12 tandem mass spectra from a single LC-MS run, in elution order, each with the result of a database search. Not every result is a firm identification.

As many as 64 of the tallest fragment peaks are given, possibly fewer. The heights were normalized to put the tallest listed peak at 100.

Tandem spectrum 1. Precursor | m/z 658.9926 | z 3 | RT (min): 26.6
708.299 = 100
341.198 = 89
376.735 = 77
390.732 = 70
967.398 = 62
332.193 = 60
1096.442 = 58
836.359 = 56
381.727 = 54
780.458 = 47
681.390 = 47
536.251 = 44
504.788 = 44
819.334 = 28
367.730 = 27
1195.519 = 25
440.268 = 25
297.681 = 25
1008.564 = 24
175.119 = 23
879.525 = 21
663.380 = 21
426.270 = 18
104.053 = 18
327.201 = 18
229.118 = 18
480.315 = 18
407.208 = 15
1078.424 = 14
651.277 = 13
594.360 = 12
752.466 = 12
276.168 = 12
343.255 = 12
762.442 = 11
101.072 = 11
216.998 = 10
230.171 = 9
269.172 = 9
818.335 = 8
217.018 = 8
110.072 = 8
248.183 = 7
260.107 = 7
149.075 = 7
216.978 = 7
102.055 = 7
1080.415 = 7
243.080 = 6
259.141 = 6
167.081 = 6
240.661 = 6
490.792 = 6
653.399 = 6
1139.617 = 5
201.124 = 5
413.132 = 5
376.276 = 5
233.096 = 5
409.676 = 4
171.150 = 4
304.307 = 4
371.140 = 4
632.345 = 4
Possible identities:
1. [TMT6plex]-IHGGSVVEMQGDEMTR - very high, 99%
Mods: a TMT 6/10/11-plex tag on the N-terminus; Formula: C78[13C]4H136N23[15N]O28S2; Matched intensity: 83%
Annotated peaks: 708.299 (y6), 341.198 (b5++), 390.732 (b6++), 967.398 (y8), 332.193 (b5-H2O++), 1096.442 (y9), 836.359 (y7), 381.727 (b6-H2O++), 780.458 (b6), 681.390 (b5), 536.251 (y4), 504.788 (b8++), 819.334 (y7-NH3), 1195.519 (y10), 440.268 (b7++), 297.681 (b4++), 1008.564 (b8), 175.119 (y1), 879.525 (b7), 663.380 (b5-H2O), 104.053 (immonium M), 229.118 (internal VE), 480.315 (b2), 407.208 (y3), 1078.424 (y9-H2O), 651.277 (y5), 594.360 (b4), 752.466 (a6), 276.168 (y2), 343.255 (b1), 762.442 (b6-H2O), 101.072 (immonium Q), 230.171 (tag ion), 269.172 (b3++), 110.072 (immonium H), 260.107 (internal MQ), 102.055 (immonium E), 259.141 (y2-NH3), 240.661 (b2++), 653.399 (a5), 1139.617 (b9), 201.124 (internal VE-CO), 233.096 (internal MT), 409.676 (y7-H2O++)

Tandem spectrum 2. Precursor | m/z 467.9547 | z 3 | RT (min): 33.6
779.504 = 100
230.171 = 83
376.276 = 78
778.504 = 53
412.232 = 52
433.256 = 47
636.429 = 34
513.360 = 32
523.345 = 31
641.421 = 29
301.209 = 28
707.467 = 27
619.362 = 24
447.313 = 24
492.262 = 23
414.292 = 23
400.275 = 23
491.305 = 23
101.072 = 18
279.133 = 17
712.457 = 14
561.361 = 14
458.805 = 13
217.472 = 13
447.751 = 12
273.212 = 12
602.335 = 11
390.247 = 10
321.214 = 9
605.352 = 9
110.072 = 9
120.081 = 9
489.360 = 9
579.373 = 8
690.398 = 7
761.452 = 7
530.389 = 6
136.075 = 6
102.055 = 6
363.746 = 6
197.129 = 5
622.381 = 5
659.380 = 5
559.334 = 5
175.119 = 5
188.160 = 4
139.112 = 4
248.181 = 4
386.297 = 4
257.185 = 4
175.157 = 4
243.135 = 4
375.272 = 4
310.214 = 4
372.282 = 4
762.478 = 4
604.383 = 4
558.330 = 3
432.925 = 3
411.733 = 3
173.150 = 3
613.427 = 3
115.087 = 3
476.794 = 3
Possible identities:
1. [TMT6plex]-GLLQAAQDK[TMT6plex] - very high, 99%
Mods: a TMT 6/10/11-plex tag on the N-terminus and a TMT 6/10/11-plex tag on K9; Formula: C56[13C]8H110N14[15N]2O18; Matched intensity: 34%
Annotated peaks: 230.171 (tag ion), 376.276 (y1), 513.360 (b3), 641.421 (b4), 619.362 (y3), 400.275 (b2), 491.305 (y2), 101.072 (immonium Q), 712.457 (b5), 602.335 (y3-NH3), 690.398 (y4), 372.282 (a2), 558.330 (y8++), 613.427 (a4)

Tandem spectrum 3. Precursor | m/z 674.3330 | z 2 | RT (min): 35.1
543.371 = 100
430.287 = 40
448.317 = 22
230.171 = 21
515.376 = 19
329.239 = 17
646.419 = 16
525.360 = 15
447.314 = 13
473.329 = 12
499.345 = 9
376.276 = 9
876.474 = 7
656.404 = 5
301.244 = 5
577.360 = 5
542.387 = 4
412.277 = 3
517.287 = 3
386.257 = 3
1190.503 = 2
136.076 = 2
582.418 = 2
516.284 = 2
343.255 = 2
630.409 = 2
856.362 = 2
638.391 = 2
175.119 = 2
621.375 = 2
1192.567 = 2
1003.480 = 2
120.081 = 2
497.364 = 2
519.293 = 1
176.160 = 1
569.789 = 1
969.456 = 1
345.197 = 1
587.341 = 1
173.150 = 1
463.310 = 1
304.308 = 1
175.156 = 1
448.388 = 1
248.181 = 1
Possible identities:
1. [TMT6plex]-DTSYC[Carbamidomethyl]LFGR - high, 90%
Mods: a TMT 6/10/11-plex tag on the N-terminus and carbamidomethylation on C5; Formula: C56[13C]4H91N14[15N]O18S; Matched intensity: 8%
Annotated peaks: 230.171 (tag ion), 136.076 (immonium Y), 175.119 (y1), 120.081 (immonium F), 969.456 (b6), 345.197 (b1)

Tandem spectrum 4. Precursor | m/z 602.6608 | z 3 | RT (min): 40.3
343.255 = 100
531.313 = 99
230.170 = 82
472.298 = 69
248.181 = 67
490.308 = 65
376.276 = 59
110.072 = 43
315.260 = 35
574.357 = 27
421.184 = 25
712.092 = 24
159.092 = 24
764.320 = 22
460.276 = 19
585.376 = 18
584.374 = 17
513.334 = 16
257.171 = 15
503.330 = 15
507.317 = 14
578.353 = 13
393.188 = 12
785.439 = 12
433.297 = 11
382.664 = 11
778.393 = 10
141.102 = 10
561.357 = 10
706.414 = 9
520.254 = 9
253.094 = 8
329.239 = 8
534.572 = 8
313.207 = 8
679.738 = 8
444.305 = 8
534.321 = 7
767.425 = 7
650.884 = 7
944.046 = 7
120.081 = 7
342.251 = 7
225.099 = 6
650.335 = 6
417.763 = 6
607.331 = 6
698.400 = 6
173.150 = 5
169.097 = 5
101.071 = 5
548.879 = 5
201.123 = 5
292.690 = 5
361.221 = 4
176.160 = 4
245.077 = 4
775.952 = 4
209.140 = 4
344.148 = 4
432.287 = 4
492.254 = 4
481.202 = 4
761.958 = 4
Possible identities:
1. [TMT6plex]-VPSNASWEQAMK[TMT6plex] - high, 90%
Mods: a TMT 6/10/11-plex tag on the N-terminus and a TMT 6/10/11-plex tag on K12; Formula: C74[13C]8H130N18[15N]2O23S; Matched intensity: 21%
Annotated peaks: 230.170 (tag ion), 376.276 (y1), 159.092 (immonium W), 507.317 (y2), 578.353 (y3), 785.439 (b6), 706.414 (y4), 329.239 (b1), 767.425 (b6-H2O), 698.400 (b5), 101.071 (immonium Q)

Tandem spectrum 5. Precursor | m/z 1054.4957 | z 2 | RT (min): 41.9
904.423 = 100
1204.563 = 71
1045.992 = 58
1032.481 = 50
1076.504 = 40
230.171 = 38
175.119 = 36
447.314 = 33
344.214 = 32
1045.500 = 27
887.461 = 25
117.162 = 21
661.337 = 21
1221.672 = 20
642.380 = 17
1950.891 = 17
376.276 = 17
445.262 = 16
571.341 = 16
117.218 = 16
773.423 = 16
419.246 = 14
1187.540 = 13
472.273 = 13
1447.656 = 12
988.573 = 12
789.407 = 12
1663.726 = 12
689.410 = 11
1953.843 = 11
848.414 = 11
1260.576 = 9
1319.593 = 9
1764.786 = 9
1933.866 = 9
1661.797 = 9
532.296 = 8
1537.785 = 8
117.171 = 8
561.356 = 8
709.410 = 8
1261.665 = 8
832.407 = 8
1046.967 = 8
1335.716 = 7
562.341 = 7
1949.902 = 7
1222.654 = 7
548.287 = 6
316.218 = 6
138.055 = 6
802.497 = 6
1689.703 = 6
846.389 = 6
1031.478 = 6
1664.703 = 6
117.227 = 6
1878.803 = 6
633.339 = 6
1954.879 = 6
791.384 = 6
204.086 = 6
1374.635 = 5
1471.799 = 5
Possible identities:
1. [TMT6plex]-NTSEQDQPMGGWEMIR - very high, 99%
Mods: a TMT 6/10/11-plex tag on the N-terminus; Formula: C85[13C]4H139N24[15N]O30S2; Matched intensity: 52%
Annotated peaks: 904.423 (b6), 1204.563 (y10), 1032.481 (b7), 1076.504 (y9), 230.171 (tag ion), 175.119 (y1), 344.214 (b1), 661.337 (b4), 445.262 (b2), 419.246 (y3), 1187.540 (y10-NH3), 1447.656 (y12), 1663.726 (y14), 848.414 (y7), 1260.576 (b9), 1319.593 (y11), 1764.786 (y15), 1933.866 (b15), 532.296 (b3), 548.287 (y4), 316.218 (a1), 633.339 (a4), 791.384 (y6)

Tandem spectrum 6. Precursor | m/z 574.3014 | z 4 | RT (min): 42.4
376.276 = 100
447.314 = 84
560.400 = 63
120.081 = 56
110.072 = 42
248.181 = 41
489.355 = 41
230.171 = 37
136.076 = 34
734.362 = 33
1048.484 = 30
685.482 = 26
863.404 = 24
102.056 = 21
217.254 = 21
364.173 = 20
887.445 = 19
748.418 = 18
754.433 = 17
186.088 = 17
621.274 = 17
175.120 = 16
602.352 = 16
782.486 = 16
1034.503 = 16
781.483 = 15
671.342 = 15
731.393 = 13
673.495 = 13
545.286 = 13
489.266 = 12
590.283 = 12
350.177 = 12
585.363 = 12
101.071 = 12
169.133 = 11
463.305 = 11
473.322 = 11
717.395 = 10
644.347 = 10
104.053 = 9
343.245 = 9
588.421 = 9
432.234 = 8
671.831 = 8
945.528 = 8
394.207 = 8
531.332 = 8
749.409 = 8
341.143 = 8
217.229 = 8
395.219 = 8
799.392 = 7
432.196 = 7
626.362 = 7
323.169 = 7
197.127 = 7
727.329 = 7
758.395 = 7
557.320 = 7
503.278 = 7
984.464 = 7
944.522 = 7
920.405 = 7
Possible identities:
1. [TMT6plex]-EAC[Carbamidomethyl]HIIPQDFHLQAMVR - low, 45%
Annotated peaks: 120.081 (immonium F), 110.072 (immonium H), 230.171 (tag ion), 102.056 (immonium E), 364.173 (b4++), 175.120 (y1), 671.342 (y11++), 590.283 (b3), 101.071 (immonium Q), 717.395 (y6), 104.053 (immonium M), 727.329 (b4)

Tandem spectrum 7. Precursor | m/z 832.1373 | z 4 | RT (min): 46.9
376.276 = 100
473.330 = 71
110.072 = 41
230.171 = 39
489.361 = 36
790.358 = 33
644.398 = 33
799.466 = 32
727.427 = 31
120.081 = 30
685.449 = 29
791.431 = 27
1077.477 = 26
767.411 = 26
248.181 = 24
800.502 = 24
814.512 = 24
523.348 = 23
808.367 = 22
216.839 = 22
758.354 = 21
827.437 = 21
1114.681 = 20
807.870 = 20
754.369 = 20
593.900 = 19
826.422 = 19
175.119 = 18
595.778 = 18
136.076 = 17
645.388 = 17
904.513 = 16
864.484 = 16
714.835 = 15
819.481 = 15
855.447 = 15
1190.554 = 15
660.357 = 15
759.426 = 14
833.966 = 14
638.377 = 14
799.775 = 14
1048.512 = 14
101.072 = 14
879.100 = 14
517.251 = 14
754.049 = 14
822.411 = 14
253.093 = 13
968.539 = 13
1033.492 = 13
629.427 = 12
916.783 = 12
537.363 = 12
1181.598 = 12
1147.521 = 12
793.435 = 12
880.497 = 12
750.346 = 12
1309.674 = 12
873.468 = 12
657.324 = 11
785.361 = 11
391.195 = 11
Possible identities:
1. [TMT6plex]-TNTNVNC[Carbamidomethyl]PIEC[Carbamidomethyl]FMPLDVQADRDDSRE - high, 90%
Mods: a TMT 6/10/11-plex tag on the N-terminus, carbamidomethylation on C7 and carbamidomethylation on C11; Formula: C133[13C]4H218N39[15N]O50S3; Matched intensity: 16%
Annotated peaks: 230.171 (tag ion), 120.081 (immonium F), 758.354 (y13++), 595.778 (y10++), 855.447 (b6-H2O), 1190.554 (y10), 660.357 (b4), 759.426 (b5), 101.072 (immonium Q), 1033.492 (b7), 873.468 (b6), 391.195 (y3)

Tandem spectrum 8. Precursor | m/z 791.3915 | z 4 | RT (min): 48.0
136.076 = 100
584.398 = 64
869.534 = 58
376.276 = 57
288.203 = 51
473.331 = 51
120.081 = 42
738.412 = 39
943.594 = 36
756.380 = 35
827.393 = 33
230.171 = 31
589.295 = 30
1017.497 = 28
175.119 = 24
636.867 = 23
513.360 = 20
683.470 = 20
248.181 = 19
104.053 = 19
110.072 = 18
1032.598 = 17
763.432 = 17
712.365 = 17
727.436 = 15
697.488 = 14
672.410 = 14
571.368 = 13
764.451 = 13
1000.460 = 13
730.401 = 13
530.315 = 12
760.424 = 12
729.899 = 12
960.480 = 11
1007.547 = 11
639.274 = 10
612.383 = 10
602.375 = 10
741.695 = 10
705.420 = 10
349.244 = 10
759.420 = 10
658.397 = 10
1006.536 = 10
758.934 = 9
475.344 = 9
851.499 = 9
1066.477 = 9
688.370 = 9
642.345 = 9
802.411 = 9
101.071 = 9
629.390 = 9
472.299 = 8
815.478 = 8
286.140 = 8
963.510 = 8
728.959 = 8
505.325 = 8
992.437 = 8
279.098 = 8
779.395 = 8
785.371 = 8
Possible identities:
1. [TMT6plex]-GLLALGDYMNVQC[Carbamidomethyl]HAC[Carbamidomethyl]IGGTNVGEDIR - very high, 99%
Mods: a TMT 6/10/11-plex tag on the N-terminus, carbamidomethylation on C13 and carbamidomethylation on C16; Formula: C130[13C]4H217N38[15N]O43S3; Matched intensity: 43%
Annotated peaks: 136.076 (immonium Y), 584.398 (b4), 869.534 (b7), 288.203 (y2), 230.171 (tag ion), 589.295 (y5), 1017.497 (y10), 175.119 (y1), 513.360 (b3), 104.053 (immonium M), 110.072 (immonium H), 1032.598 (b8), 697.488 (b5), 1000.460 (y18++), 960.480 (y9), 688.370 (y6), 802.411 (y7), 101.071 (immonium Q), 286.140 (internal LGD), 785.371 (y7-NH3)

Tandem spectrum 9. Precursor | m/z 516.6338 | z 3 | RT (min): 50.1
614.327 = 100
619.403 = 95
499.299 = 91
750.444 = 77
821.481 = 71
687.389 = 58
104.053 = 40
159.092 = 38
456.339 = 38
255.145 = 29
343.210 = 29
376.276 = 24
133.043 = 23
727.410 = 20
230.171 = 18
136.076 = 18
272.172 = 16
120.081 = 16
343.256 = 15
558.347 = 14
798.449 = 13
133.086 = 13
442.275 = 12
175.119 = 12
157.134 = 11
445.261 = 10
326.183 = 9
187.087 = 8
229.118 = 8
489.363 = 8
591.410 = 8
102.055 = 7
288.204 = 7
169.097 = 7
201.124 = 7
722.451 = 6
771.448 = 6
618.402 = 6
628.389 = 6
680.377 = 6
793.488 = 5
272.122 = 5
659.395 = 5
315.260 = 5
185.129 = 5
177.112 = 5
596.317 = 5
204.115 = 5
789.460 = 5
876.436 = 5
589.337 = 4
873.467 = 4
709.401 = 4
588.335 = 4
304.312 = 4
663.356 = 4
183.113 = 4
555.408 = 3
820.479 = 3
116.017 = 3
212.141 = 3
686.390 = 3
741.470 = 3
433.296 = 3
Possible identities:
1. [TMT6plex]-LLYMAIDGVAPR - very high, 99%
Mods: a TMT 6/10/11-plex tag on the N-terminus; Formula: C68[13C]4H119N16[15N]O18S; Matched intensity: 71%
Annotated peaks: 614.327 (y6), 619.403 (b3), 499.299 (y5), 750.444 (b4), 821.481 (b5), 104.053 (immonium M), 456.339 (b2), 255.145 (y2-NH3), 343.210 (y3), 727.410 (y7), 230.171 (tag ion), 136.076 (immonium Y), 272.172 (y2), 343.256 (b1), 798.449 (y8), 442.275 (y4), 175.119 (y1), 157.134 (internal AI-CO), 326.183 (y3-NH3), 229.118 (internal ID), 591.410 (a3), 169.097 (internal AP), 201.124 (internal ID-CO), 722.451 (a4), 793.488 (a5), 272.122 (internal DGV), 315.260 (a1), 185.129 (internal AI), 596.317 (y6-H2O), 709.401 (y7-H2O)

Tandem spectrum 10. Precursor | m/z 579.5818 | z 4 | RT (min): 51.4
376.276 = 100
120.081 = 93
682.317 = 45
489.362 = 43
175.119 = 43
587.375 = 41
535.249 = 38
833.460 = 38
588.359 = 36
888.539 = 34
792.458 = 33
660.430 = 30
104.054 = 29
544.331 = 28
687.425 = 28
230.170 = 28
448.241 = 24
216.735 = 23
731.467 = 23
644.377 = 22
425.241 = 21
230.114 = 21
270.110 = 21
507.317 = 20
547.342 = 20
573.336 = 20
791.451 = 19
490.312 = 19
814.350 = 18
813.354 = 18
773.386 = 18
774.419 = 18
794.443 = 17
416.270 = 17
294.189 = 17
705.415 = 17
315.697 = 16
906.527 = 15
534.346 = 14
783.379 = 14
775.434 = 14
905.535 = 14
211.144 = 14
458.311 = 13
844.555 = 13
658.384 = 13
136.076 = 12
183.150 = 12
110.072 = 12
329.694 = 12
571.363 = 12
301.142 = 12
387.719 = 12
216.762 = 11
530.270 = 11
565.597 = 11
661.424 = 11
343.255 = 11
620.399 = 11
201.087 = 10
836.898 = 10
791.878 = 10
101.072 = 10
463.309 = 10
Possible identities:
1. [TMT6plex]-SVQNDSQALAEVLNQLK[TMT6plex] - very high, 99%
Mods: a TMT 6/10/11-plex tag on the N-terminus and a TMT 6/10/11-plex tag on K17; Formula: C94[13C]8H173N25[15N]2O33; Matched intensity: 21%
Annotated peaks: 376.276 (y1), 489.362 (y2), 544.331 (b3), 230.170 (tag ion), 731.467 (y4), 773.386 (b5), 416.270 (b2), 844.555 (y5), 658.384 (b4), 101.072 (immonium Q)

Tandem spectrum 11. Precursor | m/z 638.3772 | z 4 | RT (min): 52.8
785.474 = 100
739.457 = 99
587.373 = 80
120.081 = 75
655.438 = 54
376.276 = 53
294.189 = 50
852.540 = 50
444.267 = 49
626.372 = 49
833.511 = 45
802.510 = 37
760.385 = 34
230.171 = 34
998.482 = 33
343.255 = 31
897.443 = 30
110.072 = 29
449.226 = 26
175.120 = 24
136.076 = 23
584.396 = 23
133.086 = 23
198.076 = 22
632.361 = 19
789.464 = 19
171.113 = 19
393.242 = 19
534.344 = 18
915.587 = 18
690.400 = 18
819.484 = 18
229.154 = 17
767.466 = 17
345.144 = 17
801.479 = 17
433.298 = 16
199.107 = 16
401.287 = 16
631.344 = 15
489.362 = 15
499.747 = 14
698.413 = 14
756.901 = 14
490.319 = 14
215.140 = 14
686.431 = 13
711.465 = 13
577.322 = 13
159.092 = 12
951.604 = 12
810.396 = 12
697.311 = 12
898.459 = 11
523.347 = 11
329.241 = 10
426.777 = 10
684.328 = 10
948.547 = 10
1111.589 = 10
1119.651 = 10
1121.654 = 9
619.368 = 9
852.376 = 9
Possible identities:
1. [TMT6plex]-IPEGILVDSDGLITIPTPNK[TMT6plex] - high, 90%
Mods: a TMT 6/10/11-plex tag on the N-terminus and a TMT 6/10/11-plex tag on K20; Formula: C110[13C]8H198N24[15N]2O35; Matched intensity: 38%
Annotated peaks: 785.474 (y5), 739.457 (b5), 587.373 (y3), 376.276 (y1), 294.189 (y3++), 852.540 (b6), 626.372 (b4), 230.171 (tag ion), 343.255 (b1), 393.242 (y5++), 767.466 (y5-H2O), 490.319 (y2), 711.465 (a5), 951.604 (b7)

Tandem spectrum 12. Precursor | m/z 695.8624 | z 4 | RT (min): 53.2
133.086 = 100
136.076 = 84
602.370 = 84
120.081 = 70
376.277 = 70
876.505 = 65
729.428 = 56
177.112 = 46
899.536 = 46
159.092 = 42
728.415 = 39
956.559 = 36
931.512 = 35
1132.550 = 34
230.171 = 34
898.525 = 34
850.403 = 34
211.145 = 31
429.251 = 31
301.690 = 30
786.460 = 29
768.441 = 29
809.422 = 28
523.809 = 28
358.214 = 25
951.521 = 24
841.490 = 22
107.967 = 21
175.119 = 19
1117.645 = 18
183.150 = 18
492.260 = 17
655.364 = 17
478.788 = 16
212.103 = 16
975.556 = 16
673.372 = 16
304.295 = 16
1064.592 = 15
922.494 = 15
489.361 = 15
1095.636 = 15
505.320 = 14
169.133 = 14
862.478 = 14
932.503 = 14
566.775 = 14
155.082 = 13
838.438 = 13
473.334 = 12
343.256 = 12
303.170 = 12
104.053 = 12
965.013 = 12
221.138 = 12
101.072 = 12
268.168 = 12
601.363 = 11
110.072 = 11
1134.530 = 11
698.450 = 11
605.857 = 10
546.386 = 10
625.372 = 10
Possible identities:
1. [TMT6plex]-LISGEFIGALAMSEPNAGSDVVSMR - high, 90%
Mods: a TMT 6/10/11-plex tag on the N-terminus; Formula: C117[13C]4H199N30[15N]O39S2; Matched intensity: 23%
Annotated peaks: 120.081 (immonium F), 876.505 (b6), 729.428 (b5), 1132.550 (y11), 230.171 (tag ion), 850.403 (y8), 175.119 (y1), 1117.645 (b9), 492.260 (y4), 566.775 (y11++), 343.256 (b1), 104.053 (immonium M)

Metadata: The sample is from Rattus norvegicus. The study asks how gonadotropin-releasing hormone (GnRH) stimulation changes protein abundance and protein phosphorylation in the rat adenohypophysis, in relation to FSH synthesis and secretion. Male rats received a GnRH analog (gonadorelin) or served as negative controls, three pooled replicates per group. Samples were TMT-labelled, combined, fractionated by high-pH HPLC and analysed for the proteome and an IMAC-enriched phosphoproteome. Sample conditions: material: adenohypophysis; multiplexed conditions: negative control and GnRH (gonadorelin) treated. Peptides were generated by digestion with trypsin. The spectra come from Q Exactive HF, and fragmentation was by HCD.